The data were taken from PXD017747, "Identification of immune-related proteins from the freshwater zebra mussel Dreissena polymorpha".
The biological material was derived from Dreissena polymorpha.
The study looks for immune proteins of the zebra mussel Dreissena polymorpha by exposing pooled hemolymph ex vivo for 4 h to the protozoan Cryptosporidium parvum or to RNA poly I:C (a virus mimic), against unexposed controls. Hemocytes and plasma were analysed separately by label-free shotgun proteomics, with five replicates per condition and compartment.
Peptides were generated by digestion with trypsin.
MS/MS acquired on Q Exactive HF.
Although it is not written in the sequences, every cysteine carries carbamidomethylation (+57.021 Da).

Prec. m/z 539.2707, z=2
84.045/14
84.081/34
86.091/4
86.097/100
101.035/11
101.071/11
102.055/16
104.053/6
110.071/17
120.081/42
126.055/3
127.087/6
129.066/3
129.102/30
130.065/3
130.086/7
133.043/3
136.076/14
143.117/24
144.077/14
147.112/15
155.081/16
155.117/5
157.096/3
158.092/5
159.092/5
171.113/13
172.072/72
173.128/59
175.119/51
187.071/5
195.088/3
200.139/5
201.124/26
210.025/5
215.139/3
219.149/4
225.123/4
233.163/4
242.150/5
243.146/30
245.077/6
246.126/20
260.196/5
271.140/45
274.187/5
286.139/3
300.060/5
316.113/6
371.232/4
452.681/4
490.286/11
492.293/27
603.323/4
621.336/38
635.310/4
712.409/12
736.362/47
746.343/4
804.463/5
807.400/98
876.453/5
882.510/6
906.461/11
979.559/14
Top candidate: [Carbamyl]-GAVADEAFVR, 85%
Modifications: carbamylation on the N-terminus
Formula: C46H72N14O16
Error: +1.6 ppm
Bond coverage: 8 of 9
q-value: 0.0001
Taxon: Dreissena polymorpha
Stretches of unproven order: A7-F8
Ions assigned: y7+ (807.400) | b2+ (172.072) | y1+ (175.119) | y6+ (736.362) | b3+ (271.140) | Imm-F (120.081) | y5+ (621.336) | a3+ (243.146) | y4+ (492.293) | int(AV-CO) (143.117) | Imm-E (102.055) | a2+ (144.077) | Imm-E-H2O (84.045) | int(AV) (171.113) | b1+ (101.035) | y8+ (906.461) | int(DE) (245.077) | int(ADE) (316.113) | y1-NH3+ (158.092) | int(AVA) (242.150) | int(AD) (187.071) | y2+ (274.187) | y5-H2O+ (603.323) | int(VAD) (286.139)